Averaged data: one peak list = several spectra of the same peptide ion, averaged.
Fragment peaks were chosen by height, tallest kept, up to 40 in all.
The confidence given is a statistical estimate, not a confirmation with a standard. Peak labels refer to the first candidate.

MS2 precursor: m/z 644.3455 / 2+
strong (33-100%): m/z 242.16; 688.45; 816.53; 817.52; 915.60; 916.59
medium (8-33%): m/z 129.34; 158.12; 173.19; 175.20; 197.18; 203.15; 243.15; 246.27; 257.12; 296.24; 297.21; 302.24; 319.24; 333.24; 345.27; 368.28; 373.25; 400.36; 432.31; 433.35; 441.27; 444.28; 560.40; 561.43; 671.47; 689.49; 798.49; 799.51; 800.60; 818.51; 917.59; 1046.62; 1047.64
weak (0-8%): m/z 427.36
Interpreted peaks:
175.20: y1
246.27: y2
333.24: y3
432.31: y4
560.40: y5
688.45: y6
816.53: y7
915.60: y8
1046.62: y9
242.16: b3
373.25: b4
158.12: y1-17
798.49: y7-18
799.51: y7-17
345.27: a4
444.28: a5
433.35: y4+i
561.43: y5+i
689.49: y6+i
800.60: y7-17+i
817.52: y7+i
1047.64: y9+i
Likeliest peptide: AGLMVQQQVSAR
Reliability: very strong
Not ruled out: none in contention
Mods: none
Theoretical neutral mass: 1286.6765 Da
Share of listed intensity explained: 72%
Order taken from the database: A1-L3

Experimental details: The sample is from Zea mays. For these spectra the fragmentation method was HCD. MS2 resolution: low (0.5 m/z tolerance).